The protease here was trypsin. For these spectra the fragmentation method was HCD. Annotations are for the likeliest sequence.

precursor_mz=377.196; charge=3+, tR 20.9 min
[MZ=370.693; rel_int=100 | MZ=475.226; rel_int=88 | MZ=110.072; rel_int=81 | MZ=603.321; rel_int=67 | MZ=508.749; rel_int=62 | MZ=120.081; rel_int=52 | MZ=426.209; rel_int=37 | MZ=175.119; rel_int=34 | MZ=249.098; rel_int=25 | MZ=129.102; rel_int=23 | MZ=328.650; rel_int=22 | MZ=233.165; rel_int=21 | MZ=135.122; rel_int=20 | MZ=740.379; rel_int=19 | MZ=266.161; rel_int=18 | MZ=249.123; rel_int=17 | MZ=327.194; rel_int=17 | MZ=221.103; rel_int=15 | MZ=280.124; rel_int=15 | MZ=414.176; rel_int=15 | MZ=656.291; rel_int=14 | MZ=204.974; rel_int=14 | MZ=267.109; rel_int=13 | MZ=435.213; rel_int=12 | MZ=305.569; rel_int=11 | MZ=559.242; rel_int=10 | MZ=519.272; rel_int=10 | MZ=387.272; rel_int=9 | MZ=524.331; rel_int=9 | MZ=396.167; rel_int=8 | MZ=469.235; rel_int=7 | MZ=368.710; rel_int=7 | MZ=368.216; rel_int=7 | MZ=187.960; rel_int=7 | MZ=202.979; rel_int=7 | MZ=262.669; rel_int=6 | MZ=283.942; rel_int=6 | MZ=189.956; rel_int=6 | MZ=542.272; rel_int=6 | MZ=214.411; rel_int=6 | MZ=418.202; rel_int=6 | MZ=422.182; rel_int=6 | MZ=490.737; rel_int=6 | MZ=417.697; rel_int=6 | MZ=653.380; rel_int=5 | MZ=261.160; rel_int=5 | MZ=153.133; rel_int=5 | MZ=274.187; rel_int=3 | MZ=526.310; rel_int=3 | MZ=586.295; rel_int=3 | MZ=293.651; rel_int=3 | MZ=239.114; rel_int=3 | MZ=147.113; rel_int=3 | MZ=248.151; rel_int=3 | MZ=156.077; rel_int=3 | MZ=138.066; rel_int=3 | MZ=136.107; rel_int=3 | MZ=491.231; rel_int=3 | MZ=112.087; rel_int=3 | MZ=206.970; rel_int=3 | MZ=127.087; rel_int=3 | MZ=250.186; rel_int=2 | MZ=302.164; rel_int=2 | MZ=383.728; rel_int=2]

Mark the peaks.
ion	m/z
y1 +R	175.119
y3 +NE	418.202
y4 +G	475.226
y5 +K	603.321
y5²⁺	302.164
y6 +H	740.379
y6²⁺	370.693
y7²⁺ +E	435.213
y8²⁺ +F	508.749
b2 +IF	261.160
y5-NH3	586.295
y5-NH3²⁺	293.651
y7-H2O²⁺	426.209
b8-H2O²⁺	469.235
a2	233.165
internal EH-CO	239.114
internal EH-H2O	249.098
internal HK	266.161
internal EH	267.109
internal FEH-H2O	396.167
internal FEH	414.176
internal FEHK	542.272
immonium H	110.072
immonium R-NH3	112.087
immonium F	120.081

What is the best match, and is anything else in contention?
1) IFEHKGNER | very high, 99%